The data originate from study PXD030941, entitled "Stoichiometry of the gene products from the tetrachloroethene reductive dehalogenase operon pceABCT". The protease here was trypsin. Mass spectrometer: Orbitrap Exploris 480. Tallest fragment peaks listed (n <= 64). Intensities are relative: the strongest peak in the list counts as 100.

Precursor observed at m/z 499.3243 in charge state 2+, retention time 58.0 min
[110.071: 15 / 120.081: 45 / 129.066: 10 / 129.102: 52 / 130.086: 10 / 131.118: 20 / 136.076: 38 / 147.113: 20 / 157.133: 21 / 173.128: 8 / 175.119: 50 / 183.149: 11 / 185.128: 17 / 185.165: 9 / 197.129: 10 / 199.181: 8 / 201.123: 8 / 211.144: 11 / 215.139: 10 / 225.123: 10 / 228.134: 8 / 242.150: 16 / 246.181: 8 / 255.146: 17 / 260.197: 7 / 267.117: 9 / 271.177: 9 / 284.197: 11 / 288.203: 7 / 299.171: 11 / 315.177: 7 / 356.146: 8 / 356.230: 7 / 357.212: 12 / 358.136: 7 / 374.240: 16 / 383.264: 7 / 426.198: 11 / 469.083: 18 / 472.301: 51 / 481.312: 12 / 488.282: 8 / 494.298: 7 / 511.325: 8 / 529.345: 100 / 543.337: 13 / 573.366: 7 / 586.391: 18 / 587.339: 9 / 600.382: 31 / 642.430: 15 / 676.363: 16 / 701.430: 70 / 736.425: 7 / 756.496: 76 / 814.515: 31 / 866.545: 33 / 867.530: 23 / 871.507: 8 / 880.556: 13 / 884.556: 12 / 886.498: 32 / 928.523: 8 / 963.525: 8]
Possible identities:
1) IQGLLVQVK, high, 99%
Modifications: none | Formula: C46H84N12O12 | Calculated monoisotopic mass: 996.6332 Da | Precursor mass error: +0.9 ppm | Matched intensity: 27% | Backbone bonds with an ion: 7 of 8 | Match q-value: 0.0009 | Order not fixed by the main ion series: L5-V6
Peak assignments:
129.102	y1-H2O
130.086	y1-NH3
147.113	y1
225.123	b2-NH3
242.150	b2
246.181	y2
271.177	a3
284.197	internal GLL
299.171	b3
356.230	y3-H2O
357.212	y3-NH3
374.240	y3
383.264	internal GLLV
586.391	y5
756.496	y7
867.530	y8-NH3
884.556	y8